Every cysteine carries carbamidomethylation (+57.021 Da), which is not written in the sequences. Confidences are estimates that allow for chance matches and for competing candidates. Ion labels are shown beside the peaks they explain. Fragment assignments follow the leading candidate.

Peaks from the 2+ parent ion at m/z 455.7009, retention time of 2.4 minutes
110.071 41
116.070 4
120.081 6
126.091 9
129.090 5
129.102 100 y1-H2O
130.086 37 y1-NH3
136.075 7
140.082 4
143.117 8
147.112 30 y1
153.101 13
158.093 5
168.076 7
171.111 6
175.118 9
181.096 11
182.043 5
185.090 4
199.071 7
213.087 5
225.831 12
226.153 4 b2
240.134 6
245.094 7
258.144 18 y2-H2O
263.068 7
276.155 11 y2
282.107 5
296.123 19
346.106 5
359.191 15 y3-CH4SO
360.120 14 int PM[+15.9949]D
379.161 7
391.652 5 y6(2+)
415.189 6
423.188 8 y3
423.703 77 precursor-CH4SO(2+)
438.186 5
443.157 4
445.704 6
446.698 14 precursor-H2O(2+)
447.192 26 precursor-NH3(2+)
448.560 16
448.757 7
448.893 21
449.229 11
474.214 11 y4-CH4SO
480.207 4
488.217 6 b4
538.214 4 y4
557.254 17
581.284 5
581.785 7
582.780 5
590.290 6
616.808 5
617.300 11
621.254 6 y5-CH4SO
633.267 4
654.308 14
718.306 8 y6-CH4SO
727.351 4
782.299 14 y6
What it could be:
* KPM[+15.9949]DM[+15.9949]EK (confidence 99%)
PTMs: oxidation on M3 and oxidation on M5
Formula: C36H63N9O14S2
Monoisotopic mass: 909.3936 Da
Precursor error: -7.0 ppm
Explained intensity: 52%
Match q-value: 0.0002
From protein: Protein polybromo-1 (PBRM1, Q86U86)
Residues: 702-708
Protein's organism: Homo sapiens
Precursor neutral mass: 909.387 Da
Order not fixed by the main ion series: none

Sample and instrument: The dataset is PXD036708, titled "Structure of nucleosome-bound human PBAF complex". Sample origin: Homo sapiens. Sample details: strain: Expi293F; material: purified recombinant PBAF complex bound to acetylated nucleosome; treatment: DSS cross-linking with ADP-BeF3. The digest was prepared with trypsin. The fragmentation method was HCD, and the measurements were made on Q Exactive.